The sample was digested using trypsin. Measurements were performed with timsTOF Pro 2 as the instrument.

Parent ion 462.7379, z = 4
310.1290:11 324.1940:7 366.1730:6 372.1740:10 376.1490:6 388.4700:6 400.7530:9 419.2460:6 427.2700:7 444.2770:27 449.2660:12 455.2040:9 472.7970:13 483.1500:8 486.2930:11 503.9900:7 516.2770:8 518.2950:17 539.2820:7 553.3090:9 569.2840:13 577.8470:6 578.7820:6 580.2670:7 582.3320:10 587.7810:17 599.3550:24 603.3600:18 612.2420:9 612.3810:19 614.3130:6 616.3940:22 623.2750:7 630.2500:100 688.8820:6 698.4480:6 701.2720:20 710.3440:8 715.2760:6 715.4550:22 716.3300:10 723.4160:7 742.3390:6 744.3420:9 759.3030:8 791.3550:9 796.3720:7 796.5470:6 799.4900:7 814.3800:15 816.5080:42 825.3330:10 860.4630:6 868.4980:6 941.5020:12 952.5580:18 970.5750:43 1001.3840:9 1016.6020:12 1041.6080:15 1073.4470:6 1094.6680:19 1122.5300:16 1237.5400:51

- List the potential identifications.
  - FSHEEIAM(+15.99)ATVTALRR 99%

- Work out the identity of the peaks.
  y5: 616.3940
y6: 715.4550
y7: 816.5080
y8^2: 444.2770
y10^2: 553.3090
b3: 372.1740
b5: 630.2500
b7: 814.3800
y3-17: 427.2700
y5-17: 599.3550
y7-17: 799.4900
b5-18: 612.2420
b7-18: 796.3720

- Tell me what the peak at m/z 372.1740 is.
  The ion observed at m/z 372.1740 is b3. It represents the first 3 residues (FSH), charge 1+.

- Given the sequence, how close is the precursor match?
  Expected m/z 462.7413; deviation -7.3 ppm.